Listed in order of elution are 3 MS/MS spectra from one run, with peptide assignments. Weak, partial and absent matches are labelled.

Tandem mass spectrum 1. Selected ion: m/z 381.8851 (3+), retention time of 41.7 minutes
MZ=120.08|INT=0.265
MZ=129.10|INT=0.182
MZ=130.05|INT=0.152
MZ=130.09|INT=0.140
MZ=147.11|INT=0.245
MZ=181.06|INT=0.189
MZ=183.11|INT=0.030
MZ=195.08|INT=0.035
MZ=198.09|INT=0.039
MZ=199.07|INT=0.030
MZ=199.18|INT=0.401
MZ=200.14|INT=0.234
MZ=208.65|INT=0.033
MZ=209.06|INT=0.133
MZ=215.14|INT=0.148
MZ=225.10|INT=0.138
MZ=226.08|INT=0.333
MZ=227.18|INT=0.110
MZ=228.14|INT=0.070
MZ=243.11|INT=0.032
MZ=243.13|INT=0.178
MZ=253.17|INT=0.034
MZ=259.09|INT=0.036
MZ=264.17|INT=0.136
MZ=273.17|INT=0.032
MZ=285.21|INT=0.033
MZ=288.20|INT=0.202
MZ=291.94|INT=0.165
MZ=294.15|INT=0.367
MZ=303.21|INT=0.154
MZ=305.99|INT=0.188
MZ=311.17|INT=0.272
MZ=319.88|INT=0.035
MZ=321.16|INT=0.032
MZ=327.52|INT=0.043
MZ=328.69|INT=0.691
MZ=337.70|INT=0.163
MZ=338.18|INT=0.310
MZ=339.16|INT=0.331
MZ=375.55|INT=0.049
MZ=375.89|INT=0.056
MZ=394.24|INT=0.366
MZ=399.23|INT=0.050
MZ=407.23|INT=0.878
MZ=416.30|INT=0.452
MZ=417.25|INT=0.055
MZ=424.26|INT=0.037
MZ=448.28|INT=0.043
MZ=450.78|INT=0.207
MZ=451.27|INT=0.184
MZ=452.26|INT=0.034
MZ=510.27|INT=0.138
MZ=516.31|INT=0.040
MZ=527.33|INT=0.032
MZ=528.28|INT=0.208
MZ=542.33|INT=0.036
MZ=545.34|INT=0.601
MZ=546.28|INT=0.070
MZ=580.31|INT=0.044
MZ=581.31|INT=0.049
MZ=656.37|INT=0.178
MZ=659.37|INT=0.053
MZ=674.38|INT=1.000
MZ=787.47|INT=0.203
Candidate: Q(deam)NLIEELRK
Confidence in the match: 55%
Other candidates: QNLIEELRK selected as M+1 (25%); QN(deam)LIEELRK (15%)
Annotation (first sequence):
* 129.10 = y1-H2O
* 130.09 = y1-NH3
* 147.11 = y1
* 199.18 = internal-LI-CO
* 200.14 = y3-NH3²⁺
* 208.65 = y3²⁺
* 215.14 = internal-IE-CO
* 226.08 = b2-H2O
* 227.18 = internal-LI
* 228.14 = internal-NL
* 243.13 = internal-IE
* 259.09 = internal-EE
* 264.17 = y4-H2O²⁺
* 273.17 = y4²⁺
* 285.21 = y2-H2O
* 303.21 = y2
* 328.69 = y5-H2O²⁺
* 337.70 = y5²⁺
* 339.16 = b3-H2O
* 394.24 = y6²⁺
* 399.23 = internal-ELR
* 416.30 = y3
* 450.78 = y7²⁺
* 527.33 = y4-H2O
* 528.28 = internal-EELR
* 545.34 = y4
* 656.37 = y5-H2O
* 674.38 = y5
* 787.47 = y6

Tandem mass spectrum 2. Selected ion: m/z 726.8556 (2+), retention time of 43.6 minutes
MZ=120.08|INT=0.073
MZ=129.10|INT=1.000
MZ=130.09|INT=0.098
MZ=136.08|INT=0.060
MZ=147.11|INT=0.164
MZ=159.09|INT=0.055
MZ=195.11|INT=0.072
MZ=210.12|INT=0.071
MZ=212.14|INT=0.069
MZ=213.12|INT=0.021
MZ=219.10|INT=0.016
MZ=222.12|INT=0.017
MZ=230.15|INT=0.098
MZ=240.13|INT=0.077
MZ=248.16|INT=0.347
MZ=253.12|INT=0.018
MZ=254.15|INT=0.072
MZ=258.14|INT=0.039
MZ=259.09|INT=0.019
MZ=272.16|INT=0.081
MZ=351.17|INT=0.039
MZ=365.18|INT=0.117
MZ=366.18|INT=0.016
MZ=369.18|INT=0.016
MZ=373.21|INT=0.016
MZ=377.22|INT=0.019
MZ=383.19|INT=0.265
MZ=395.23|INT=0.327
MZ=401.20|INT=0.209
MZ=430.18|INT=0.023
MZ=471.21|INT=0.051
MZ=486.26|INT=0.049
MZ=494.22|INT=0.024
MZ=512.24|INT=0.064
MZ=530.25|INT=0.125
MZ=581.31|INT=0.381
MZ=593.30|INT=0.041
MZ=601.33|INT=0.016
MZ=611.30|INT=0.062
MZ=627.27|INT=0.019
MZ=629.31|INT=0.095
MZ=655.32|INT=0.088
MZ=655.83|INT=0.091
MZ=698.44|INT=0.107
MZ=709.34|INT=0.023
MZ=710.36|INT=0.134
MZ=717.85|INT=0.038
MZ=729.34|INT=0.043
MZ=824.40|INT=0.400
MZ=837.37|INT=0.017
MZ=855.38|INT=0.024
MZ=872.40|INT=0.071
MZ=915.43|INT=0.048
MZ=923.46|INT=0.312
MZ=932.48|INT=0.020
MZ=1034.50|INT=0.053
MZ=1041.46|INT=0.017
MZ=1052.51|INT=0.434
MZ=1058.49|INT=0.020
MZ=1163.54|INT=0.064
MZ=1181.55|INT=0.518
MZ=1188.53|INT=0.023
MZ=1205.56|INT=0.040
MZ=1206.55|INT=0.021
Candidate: (ac)-TKEEVNEWFTK
Confidence in the match: 99%
Annotation:
* 120.08 = imm. F
* 129.10 = y1-H2O
* 130.09 = y1-NH3
* 147.11 = y1
* 159.09 = imm. W
* 230.15 = y2-H2O
* 240.13 = internal-KE-H2O
* 248.16 = y2
* 254.15 = b2-H2O
* 258.14 = internal-KE
* 259.09 = internal-EE
* 272.16 = b2
* 373.21 = a3
* 377.22 = y3-H2O
* 383.19 = b3-H2O
* 395.23 = y3
* 401.20 = b3
* 430.18 = internal-NEW
* 486.26 = internal-KEEV
* 512.24 = b4-H2O
* 530.25 = b4
* 581.31 = y4
* 611.30 = b5-H2O
* 629.31 = b5
* 655.32 = y10²⁺
* 655.83 = y10²⁺+i
* 710.36 = y5
* 717.85 = p-H2O²⁺
* 824.40 = y6
* 855.38 = b7-NH3
* 872.40 = b7
* 923.46 = y7
* 1034.50 = y8-H2O
* 1041.46 = b8-NH3
* 1052.51 = y8
* 1163.54 = y9-H2O
* 1181.55 = y9
* 1188.53 = b9-NH3

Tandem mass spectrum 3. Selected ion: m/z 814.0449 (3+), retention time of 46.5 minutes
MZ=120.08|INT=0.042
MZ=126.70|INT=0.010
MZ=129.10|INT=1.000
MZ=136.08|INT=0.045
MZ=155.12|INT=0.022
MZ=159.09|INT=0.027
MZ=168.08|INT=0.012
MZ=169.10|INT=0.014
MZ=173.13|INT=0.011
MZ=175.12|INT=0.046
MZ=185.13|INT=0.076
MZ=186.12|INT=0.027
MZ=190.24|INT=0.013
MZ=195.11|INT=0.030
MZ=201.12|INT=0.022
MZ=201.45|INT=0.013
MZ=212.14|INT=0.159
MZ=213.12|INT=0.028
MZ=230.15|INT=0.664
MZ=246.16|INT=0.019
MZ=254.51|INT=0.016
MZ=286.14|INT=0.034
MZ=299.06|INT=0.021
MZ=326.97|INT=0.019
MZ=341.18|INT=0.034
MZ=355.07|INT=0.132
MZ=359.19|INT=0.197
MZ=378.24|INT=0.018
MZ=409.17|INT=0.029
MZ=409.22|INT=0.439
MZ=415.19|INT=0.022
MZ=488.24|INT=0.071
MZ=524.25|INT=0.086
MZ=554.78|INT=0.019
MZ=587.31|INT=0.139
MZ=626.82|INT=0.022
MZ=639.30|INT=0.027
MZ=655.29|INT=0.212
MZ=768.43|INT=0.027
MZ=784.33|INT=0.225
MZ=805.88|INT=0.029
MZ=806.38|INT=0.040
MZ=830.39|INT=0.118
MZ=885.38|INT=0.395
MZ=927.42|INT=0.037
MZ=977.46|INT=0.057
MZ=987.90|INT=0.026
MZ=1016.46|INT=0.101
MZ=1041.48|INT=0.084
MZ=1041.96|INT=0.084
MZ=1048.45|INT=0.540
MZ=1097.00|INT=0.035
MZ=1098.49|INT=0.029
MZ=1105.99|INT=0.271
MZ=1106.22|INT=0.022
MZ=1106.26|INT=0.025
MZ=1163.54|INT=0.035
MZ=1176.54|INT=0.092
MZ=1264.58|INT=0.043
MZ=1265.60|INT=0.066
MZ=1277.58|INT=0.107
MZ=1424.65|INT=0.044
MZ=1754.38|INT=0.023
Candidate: TKEEVNEWFTKYTEMDYAR
Confidence in the match: 99%
Annotation:
* 120.08 = imm. F
* 136.08 = imm. Y
* 159.09 = imm. W
* 175.12 = y1
* 212.14 = b2-H2O
* 213.12 = b2-NH3
* 230.15 = b2
* 246.16 = y2
* 341.18 = b3-H2O
* 359.19 = b3
* 409.22 = y3
* 488.24 = b4
* 524.25 = y4
* 587.31 = b5
* 639.30 = y10²⁺
* 655.29 = y5
* 784.33 = y6
* 805.88 = y12²⁺
* 830.39 = b7
* 885.38 = y7
* 927.42 = y14²⁺
* 1016.46 = b8
* 1041.48 = y16²⁺
* 1048.45 = y8
* 1097.00 = y17-H2O²⁺
* 1105.99 = y17²⁺
* 1163.54 = b9
* 1176.54 = y9
* 1264.58 = b10
* 1277.58 = y10
* 1424.65 = y11

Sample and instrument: Sample species: Homo sapiens. Digestion: trypsin. Fragmentation was done with HCD.